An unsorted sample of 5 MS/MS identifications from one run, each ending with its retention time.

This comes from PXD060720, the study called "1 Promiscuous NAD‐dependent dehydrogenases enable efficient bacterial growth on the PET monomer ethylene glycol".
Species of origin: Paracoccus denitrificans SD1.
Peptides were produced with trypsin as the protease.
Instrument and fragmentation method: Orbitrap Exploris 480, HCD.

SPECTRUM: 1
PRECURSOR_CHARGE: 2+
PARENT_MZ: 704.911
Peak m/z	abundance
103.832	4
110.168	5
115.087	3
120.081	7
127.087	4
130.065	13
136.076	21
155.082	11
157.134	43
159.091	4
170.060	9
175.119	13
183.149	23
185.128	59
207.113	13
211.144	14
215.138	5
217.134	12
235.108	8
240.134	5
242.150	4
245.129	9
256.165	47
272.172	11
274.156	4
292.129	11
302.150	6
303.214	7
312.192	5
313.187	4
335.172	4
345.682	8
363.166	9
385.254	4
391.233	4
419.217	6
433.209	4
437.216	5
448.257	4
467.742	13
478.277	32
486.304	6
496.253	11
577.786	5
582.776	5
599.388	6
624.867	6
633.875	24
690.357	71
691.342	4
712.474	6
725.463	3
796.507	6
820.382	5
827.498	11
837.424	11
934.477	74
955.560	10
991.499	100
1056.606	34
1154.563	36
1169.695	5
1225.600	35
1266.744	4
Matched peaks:
mz,ion
175.119,y1
272.172,y2
385.254,y3
486.304,y4
599.388,y5
712.474,y6
827.498,y7
955.560,y8
1056.606,y9
1169.695,y10
1266.744,y11
633.875,y11^2
240.134,b3
624.867,y11-H2O^2
115.087,a2
Leading candidate: AAPITQDLLTIPR
Estimated probability: 99%
Retention time: 76.1 min

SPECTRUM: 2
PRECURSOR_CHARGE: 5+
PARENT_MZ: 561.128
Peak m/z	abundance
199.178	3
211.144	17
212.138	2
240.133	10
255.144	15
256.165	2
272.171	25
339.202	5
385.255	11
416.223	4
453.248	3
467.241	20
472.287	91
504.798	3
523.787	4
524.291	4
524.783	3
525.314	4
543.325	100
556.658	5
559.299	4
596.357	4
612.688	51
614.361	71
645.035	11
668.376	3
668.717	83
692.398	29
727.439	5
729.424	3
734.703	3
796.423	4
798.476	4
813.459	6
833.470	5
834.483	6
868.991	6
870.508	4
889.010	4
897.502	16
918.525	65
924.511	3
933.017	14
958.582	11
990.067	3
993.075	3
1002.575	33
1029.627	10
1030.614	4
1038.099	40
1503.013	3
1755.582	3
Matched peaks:
mz,ion
272.171,y2
385.255,y3
472.287,y4
543.325,y5
614.361,y6
727.439,y7
798.476,y8
211.144,b2
339.202,b3
796.423,b7
467.241,b8^2
523.787,b9^2
559.299,b10^2
729.424,b13^2
834.483,b15^2
556.658,b15^3
918.525,b17^2
612.688,b17^3
645.035,b18^3
1002.575,b19^2
668.717,b19^3
1038.099,b20^2
692.398,b20^3
255.144,y2-NH3
525.314,y5-H2O
596.357,y6-H2O
240.133,internal-APA
256.165,internal-IAA
524.291,b9^2 isotope
Leading candidate: PIQTENLHIAALRPLPAPAALAASLPR
Estimated probability: 99%
Retention time: 90.1 min

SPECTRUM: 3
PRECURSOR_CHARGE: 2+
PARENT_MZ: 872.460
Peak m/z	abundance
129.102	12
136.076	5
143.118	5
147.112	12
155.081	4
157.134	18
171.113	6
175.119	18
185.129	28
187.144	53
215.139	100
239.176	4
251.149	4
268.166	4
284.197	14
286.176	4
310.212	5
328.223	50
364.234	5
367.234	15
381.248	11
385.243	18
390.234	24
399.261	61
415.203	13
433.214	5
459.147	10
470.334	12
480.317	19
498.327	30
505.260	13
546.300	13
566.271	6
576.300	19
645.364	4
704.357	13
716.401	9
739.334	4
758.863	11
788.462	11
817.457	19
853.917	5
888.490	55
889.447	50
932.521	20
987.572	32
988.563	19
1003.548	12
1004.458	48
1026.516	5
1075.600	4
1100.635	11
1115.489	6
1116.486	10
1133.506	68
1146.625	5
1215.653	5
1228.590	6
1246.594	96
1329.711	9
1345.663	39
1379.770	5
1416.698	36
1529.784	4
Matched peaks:
mz,ion
147.112,y1
390.234,y4
505.260,y5
576.300,y6
704.357,y7
889.447,y9
1004.458,y10
1133.506,y11
1246.594,y12
1345.663,y13
1416.698,y14
1529.784,y15
215.139,b2
328.223,b3
399.261,b4
498.327,b5
129.102,y1-H2O
1115.489,y11-H2O
1116.486,y11-NH3
1228.590,y12-H2O
310.212,b3-H2O
381.248,b4-H2O
480.317,b5-H2O
187.144,a2
470.334,a5
143.118,internal-AV-CO
157.134,internal-IA-CO
171.113,internal-AV
185.129,internal-IA
284.197,internal-IAV
Leading candidate: TLIAVLEN(deam)GQQADGSVK
Estimated probability: 99%
Retention time: 67.0 min

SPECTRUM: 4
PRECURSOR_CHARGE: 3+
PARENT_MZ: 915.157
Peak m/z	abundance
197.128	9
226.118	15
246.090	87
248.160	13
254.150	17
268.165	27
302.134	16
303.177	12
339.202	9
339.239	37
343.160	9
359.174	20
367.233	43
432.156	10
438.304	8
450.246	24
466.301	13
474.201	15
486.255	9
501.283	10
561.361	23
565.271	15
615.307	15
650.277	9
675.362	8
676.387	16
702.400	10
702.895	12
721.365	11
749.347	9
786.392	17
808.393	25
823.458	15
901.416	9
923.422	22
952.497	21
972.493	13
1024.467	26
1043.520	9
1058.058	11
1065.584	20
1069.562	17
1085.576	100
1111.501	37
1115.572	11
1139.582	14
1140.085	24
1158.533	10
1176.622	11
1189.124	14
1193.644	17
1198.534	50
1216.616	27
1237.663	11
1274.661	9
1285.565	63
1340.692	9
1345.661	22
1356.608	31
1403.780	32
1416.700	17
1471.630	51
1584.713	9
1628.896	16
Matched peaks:
mz,ion
248.160,y2
561.361,y5
676.387,y6
823.458,y7
952.497,y8
1065.584,y9
1193.644,y10
1403.780,y12
702.400,y12^2
1628.896,y14
1058.058,y19^2
1139.582,y20^2
1189.124,y21^2
197.128,b2
254.150,b3
367.233,b4
466.301,b5
1115.572,b11
1340.692,b13
1176.622,y10-NH3
339.239,a4
268.165,internal-PGI
339.202,internal-QPI
1140.085,y20^2 isotope
Leading candidate: VPGIVYGDGKEPQPIQIEFN(deam)SLLTK
Estimated probability: 99%
Retention time: 87.9 min

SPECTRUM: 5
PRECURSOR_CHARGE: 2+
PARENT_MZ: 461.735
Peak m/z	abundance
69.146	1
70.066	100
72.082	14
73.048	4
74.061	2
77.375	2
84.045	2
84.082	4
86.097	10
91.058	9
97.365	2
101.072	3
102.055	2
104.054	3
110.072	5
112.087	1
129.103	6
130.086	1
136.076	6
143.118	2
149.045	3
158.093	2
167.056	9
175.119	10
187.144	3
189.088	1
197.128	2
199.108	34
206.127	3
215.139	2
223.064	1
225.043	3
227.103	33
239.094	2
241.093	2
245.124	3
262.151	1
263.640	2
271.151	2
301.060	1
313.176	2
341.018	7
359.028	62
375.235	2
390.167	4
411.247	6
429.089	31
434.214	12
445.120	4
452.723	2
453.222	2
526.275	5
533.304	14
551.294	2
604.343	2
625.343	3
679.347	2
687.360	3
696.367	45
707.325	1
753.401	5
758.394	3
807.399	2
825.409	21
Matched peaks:
mz,ion
175.119,y1
262.151,y2
375.235,y3
533.304,y5
696.367,y6
825.409,y7
227.103,b2
390.167,b3
158.093,y1-NH3
245.124,y2-NH3
679.347,y6-NH3
807.399,y7-H2O
199.108,a2
453.222,parent-NH3^2
70.066,immonium P
84.045,immonium E-H2O
86.097,immonium L/I
102.055,immonium E
112.087,immonium R-NH3
136.076,immonium Y
Leading candidate: PEYASLSR
Estimated probability: 99%
Retention time: 21.5 min